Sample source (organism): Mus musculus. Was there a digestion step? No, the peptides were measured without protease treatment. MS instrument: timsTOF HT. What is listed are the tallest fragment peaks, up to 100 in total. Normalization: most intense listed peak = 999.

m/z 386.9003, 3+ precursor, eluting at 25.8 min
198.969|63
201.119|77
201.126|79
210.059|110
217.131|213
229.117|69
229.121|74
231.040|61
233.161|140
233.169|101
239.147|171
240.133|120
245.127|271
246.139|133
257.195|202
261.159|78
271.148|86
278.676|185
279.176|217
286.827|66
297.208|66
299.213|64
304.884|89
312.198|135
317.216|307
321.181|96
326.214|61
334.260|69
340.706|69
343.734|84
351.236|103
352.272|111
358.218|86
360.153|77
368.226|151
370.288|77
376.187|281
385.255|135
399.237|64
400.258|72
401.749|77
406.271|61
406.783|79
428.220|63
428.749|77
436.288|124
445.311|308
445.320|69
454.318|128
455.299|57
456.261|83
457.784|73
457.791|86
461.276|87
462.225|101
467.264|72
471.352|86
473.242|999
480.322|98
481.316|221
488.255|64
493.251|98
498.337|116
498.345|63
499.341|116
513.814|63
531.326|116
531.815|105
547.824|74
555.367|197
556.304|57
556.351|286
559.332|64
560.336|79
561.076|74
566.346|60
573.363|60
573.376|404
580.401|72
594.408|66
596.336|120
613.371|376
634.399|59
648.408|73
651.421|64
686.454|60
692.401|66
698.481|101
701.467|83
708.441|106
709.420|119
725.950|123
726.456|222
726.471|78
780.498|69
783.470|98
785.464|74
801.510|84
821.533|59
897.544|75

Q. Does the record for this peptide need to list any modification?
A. Modifications to report: none.

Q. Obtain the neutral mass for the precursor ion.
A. By the relation M = (m/z − 1.00728) × 3, M is 1157.679 Da.

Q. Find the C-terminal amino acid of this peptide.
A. That is glycine (G).

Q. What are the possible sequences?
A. PFLDIQKKLG
Probability: 99%

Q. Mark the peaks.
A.
- a2, 217.13
- b2, 245.13
- y5-NH3^2, 278.68
- y3, 317.22
- y6^2, 343.73
- b3, 358.22
- internal FLD, 376.19
- internal QKK, 385.26
- y4, 445.31
- y8^2, 457.78
- b4, 473.24
- y9^2, 531.33
- y5-NH3, 556.35
- y5, 573.38
- y6, 686.45
- y7-H2O, 783.47
- y8-NH3, 897.54

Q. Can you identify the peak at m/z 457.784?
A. At m/z 457.784: y8^2, corresponding to the last 8 residues (LDIQKKLG), charge 2+.